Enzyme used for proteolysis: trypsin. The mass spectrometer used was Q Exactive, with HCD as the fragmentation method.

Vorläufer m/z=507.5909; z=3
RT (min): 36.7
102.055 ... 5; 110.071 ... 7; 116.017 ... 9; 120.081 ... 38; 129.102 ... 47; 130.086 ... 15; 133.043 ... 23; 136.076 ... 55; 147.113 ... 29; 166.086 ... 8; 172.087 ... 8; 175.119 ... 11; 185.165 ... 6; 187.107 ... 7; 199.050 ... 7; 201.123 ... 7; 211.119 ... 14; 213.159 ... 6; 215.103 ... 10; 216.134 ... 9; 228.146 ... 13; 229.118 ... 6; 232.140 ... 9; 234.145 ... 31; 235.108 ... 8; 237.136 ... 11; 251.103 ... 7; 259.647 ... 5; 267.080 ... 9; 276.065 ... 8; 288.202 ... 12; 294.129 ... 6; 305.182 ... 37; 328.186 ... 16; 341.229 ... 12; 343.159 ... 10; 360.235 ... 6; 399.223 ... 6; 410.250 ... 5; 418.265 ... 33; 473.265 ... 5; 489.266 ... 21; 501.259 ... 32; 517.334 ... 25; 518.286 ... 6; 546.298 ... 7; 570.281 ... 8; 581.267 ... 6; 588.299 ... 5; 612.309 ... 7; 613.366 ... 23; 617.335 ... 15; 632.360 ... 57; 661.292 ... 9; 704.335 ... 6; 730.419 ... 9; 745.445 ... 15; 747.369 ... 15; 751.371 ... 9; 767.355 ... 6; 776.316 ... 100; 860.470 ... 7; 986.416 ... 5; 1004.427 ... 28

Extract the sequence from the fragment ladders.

Precursor (3+) at m/z 507.5909: neutral mass 1519.751 Da.

Take water plus a proton (19.018) as the start and read the y series from the C-terminus:
y1 147.113: +128.095 = K
y2 234.145: +87.032 = S
y3 305.182: +71.037 = A
y4 418.265: +113.083 = L/I
y5 517.334: +99.069 = V
y6 632.360: +115.026 = D
y7 745.445: +113.085 = L/I
y8 860.470: +115.025 = D
The whole peptide (MH+) lies 660.29 above the last y ion, matching a stretch of undetermined residues

From the N-terminus, the b series, with one proton (1.007) as its origin:
b2 228.146: +227.139 = maybe A + R, or L/I + N, or Q + V; order not shown
b3 341.229: +113.083 = L/I
b4 501.259: +160.030 = C(+57.02)
b5 661.292: +160.033 = C(+57.02)
b6 776.316: +115.024 = D
b8 1004.427: +228.111 = maybe D + L/I, or E + V, or M + P; order not shown

The steps fix <gap 227.139>LC(cam)C(cam)DLDVLASK, where a mass stands for residues that they leave open. Leu and Ile weigh the same, so both are written L.

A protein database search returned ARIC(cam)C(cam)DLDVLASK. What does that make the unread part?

AR weighs 227.138, for the gap of 227.139.
Calculated mass 1519.749 Da; observed 1519.751 Da.

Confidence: 0.99
Annotated peaks:
- 129.102: y1-H2O
- 130.086: y1-NH3
- 133.043: imm(C(cam))
- 147.113: y1
- 185.165: internal-VL-CO
- 187.107: internal-DV-CO
- 201.123: y4-NH3(2+)
- 211.119: b2-NH3
- 213.159: internal-VL
- 215.103: internal-DV
- 216.134: y2-H2O
- 228.146: b2
- 229.118: internal-DL
- 234.145: y2
- 276.065: internal-C(cam)D
- 305.182: y3
- 328.186: internal-LDV
- 341.229: b3
- 399.223: internal-DVLA
- 418.265: y4
- 473.265: a4
- 501.259: b4
- 517.334: y5
- 632.360: y6
- 661.292: b5
- 745.445: y7
- 776.316: b6
- 860.470: y8
- 986.416: b8-H2O
- 1004.427: b8